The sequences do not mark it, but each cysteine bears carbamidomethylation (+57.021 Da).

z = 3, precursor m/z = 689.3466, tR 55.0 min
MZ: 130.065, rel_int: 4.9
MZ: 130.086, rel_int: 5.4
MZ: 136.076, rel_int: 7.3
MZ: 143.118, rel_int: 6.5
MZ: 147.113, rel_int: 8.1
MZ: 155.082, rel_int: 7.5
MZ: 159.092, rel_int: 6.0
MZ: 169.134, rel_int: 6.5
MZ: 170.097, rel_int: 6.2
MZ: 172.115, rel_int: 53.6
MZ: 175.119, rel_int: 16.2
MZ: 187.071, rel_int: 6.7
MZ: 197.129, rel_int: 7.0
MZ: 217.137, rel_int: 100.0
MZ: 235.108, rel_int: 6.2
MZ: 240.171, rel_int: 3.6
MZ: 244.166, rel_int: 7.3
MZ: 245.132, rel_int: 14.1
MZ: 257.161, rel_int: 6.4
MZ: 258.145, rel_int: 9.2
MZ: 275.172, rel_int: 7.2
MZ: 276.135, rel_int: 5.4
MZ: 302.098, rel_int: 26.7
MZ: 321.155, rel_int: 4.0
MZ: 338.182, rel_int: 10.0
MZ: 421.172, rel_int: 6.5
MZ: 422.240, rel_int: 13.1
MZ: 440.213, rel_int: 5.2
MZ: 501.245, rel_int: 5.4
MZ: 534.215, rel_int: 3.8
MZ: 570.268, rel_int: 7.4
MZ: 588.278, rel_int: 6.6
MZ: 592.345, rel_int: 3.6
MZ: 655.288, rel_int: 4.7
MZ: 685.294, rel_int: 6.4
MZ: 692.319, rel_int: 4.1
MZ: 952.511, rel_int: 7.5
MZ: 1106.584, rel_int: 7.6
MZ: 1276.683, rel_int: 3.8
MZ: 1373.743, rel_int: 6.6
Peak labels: 147.113 -> y1 +K, 275.172 -> y2 +Q, 422.240 -> y3 +F, 592.345 -> y5 +AV, 1106.584 -> y10, 1276.683 -> y12 +GI, 1373.743 -> y13 +P, 245.132 -> b2 +MI, 130.086 -> y1-NH3, 257.161 -> y2-H2O, 258.145 -> y2-NH3, 217.137 -> a2, 155.082 -> int. PG, 187.071 -> int. AD, 276.135 -> int. FQ, 302.098 -> int. ADD, 440.213 -> int. PGIGD
Putative peptide: MIADDFPGIGDKVDAVFQK (90%)
Mods: none | Chemical formula: C93H144N22O29S | Monoisotopic mass: 2065.0190 Da | Precursor mass error: -0.5 ppm | Share of listed intensity explained: 54% | Stretches of unproven order: M1-I2, A3-F6, G8-I9, G10-D14, A15-V16

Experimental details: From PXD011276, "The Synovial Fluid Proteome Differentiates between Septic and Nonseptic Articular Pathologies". Sample organism: Equus caballus. The study profiles the equine synovial fluid proteome to find protein markers that separate septic from non-septic joint disease, and osteoarthritis from osteochondrosis. Synovial fluid from clinically diagnosed horses and from healthy abattoir joints was compared by label-free quantitative proteomics. The runs here cover the healthy, osteoarthritis and osteochondrosis groups. The sample: material: synovial fluid; health: osteoarthritis; extract: ProteoMiner low-abundance protein enrichment, on-bead tryptic digest. The protease here was trypsin. The instrument in this experiment was Q Exactive.